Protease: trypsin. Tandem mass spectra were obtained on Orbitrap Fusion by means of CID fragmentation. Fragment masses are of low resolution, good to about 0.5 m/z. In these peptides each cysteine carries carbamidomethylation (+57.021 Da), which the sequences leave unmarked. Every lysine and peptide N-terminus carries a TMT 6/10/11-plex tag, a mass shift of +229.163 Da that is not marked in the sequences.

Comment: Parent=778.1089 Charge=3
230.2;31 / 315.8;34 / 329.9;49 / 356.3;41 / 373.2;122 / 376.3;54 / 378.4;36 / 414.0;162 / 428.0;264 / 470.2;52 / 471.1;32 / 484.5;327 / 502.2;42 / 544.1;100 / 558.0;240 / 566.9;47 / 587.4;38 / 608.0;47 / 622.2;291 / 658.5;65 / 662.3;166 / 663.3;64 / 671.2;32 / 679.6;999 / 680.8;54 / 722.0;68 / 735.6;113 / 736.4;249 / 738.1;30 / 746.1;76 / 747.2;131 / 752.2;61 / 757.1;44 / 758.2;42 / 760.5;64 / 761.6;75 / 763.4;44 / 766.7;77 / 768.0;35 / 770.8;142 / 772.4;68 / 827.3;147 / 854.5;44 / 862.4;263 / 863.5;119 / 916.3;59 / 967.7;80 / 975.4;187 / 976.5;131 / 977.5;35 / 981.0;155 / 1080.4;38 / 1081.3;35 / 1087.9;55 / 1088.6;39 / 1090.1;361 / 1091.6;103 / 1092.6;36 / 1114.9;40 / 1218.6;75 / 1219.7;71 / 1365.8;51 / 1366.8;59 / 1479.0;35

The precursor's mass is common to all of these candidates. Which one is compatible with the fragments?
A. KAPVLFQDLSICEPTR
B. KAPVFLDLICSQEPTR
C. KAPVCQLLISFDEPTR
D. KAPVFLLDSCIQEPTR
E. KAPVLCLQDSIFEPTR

A, namely KAPVLFQDLSICEPTR. Matched b and y ions by option: 24 for A, 15 for B, 11 for C, 15 for D and 15 for E.

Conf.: 0.99
Fragment annotation:
679.6: b8++
484.5: b5++
622.2: b7++
428.0: b4++
862.4: y7
736.4: b9++
558.0: b6++
975.4: y8
662.3: y5
981.0: b13++
827.3: b11-H2O++
770.8: b10-H2O++ or b10-NH3++
976.5: y8 M+1
373.2: y3
863.5: y7 M+1
967.7: b5
1218.6: y10
1219.7: y10 M+1
658.5: b2
663.3: y5 M+1
329.9: b2++
854.5: b4
502.2: y4
1114.9: b6
587.4: b1
378.4: b3++